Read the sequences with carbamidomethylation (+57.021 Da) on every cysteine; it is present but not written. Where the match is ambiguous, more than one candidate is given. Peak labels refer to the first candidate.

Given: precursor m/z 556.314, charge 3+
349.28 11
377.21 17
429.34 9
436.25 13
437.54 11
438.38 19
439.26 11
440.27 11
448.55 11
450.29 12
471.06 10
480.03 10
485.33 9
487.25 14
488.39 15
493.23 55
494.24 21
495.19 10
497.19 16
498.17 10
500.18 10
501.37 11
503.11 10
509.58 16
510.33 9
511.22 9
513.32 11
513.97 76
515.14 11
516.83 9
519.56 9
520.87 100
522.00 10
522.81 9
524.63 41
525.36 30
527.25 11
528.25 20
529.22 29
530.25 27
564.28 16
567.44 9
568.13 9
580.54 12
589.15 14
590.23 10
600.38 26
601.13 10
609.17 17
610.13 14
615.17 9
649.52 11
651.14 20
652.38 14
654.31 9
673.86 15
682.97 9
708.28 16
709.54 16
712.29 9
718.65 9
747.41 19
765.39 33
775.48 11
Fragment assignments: 349.28 [y3]; 436.25 [y4]; 450.29 [b4]; 493.23 [y5]; 494.24 [y5 13C]; 564.28 [y6]; 682.97 [y15++]; 708.28 [y8]; 765.39 [y9]
Potential peptides: {"VK[+4.0251]AFGPGLQGGSAGSPAR[+6.0201]": 0.99}
Modifications: a SILAC label on K2 and a heavy SILAC label on R18; Elemental formula: C66[13C]6H113[2H]4N23O22; Calculated mass: 1665.9196 Da; Matched intensity: 17%; Bond coverage: 8 of 17; Organism: Homo sapiens; Observed mass: 1665.920 Da; Order not fixed by the main ion series: V1-A3, G5-Q9, G11-S12, P16-R18

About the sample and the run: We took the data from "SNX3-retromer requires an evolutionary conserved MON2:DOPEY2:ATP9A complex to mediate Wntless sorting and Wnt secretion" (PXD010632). The sample comes from Homo sapiens. SILAC-labelled (light/medium/heavy) RPE-1 cells lysed in NP40 buffer; GFP nanotrap immunoisolation; pooled beads eluted in LDS buffer; SDS-PAGE separation; LC-MS/MS on LTQ Orbitrap Velos. Sample details: strain: RPE-1; material: cell lysate; extract: GFP nanotrap immunoprecipitation; silac channels: GFP (light), GFP-SNX3 (medium), GFP-SNX12 (heavy). Protease: trypsin. Acquisition: CID on LTQ Orbitrap Velos. Fragment m/z values are accurate only to about 0.5.